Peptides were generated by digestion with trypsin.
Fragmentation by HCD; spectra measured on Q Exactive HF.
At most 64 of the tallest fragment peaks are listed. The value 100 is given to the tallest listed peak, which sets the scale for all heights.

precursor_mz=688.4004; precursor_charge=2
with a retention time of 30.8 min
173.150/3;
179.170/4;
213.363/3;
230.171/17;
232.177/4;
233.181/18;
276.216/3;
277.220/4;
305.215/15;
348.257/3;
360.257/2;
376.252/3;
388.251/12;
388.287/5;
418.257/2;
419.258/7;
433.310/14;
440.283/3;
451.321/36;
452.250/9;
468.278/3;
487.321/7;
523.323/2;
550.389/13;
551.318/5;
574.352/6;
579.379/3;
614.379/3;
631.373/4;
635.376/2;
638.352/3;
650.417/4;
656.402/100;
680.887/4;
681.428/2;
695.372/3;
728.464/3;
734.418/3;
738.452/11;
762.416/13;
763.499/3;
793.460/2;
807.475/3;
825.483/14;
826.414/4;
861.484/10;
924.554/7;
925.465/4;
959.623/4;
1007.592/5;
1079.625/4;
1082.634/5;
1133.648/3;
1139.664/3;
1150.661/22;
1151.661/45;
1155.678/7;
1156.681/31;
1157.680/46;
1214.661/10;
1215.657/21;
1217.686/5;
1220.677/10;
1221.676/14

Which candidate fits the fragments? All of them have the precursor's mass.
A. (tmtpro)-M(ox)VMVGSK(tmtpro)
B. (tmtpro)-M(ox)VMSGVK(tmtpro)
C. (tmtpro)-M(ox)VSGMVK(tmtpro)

C
b and y ions matched: 6 for A, 8 for B and 11 for C.

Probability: 99%
Assigned peaks: whole tag (305.215) | y1-H2O (433.310) | y1 (451.321) | b1 (452.250) | b2-CH4SO (487.321) | a2 (523.323) | y2 (550.389) | b2 (551.318) | b3-CH4SO (574.352) | b4-CH4SO (631.373) | b3 (638.352) | precursor-CH4SO++ (656.402) | y3 (681.428) | b4 (695.372) | y4 (738.452) | b5-CH4SO (762.416) | y5-H2O (807.475) | y5 (825.483) | b5 (826.414) | b6-CH4SO (861.484) | y6 (924.554)